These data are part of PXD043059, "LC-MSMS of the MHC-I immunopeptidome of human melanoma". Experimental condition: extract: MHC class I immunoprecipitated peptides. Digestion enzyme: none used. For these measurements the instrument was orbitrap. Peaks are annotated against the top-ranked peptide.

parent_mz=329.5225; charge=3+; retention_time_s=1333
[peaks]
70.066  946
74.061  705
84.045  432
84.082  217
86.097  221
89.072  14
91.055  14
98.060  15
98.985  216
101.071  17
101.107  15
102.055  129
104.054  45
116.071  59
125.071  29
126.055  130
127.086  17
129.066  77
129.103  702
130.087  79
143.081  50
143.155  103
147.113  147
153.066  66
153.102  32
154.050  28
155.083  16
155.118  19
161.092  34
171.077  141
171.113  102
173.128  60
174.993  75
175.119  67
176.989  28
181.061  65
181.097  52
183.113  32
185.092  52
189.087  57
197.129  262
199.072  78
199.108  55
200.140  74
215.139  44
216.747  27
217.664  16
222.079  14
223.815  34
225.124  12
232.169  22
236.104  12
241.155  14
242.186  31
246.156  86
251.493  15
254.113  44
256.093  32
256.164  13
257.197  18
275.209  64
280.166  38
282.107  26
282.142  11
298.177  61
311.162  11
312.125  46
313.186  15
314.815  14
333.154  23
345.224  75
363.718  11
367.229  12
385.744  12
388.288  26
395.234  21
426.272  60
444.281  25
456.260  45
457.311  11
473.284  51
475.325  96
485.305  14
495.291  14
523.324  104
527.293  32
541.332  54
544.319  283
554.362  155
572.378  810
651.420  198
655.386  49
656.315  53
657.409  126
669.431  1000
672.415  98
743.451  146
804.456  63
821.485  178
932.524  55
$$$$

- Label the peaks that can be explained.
  - 70.066: imm(P)
- 74.061: y1^2+
- 84.045: imm(E-18)
- 84.082: imm(K-17)
- 86.097: imm(L/I)
- 101.107: imm(K)
- 102.055: a1
- 129.103: y1-18
- 130.087: y1-17
- 147.113: y1
- 171.113: internal TP-28
- 181.097: internal TP-18
- 185.092: internal PS
- 189.087: a2
- 199.072: b2-18
- 199.108: internal TP
- 223.815: y6^3+
- 242.186: internal IK
- 257.197: y2-18
- 275.209: y2
- 280.166: internal PSI-18
- 298.177: internal PSI
- 385.744: y7^2+
- 426.272: internal PSIK
- 457.311: y4-18
- 475.325: y4
- 523.324: internal PPSIK
- 554.362: y5-18
- 572.378: y5
- 651.420: y6-18
- 669.431: y6

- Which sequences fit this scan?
  ESTPPSIKK
Confidence: 99%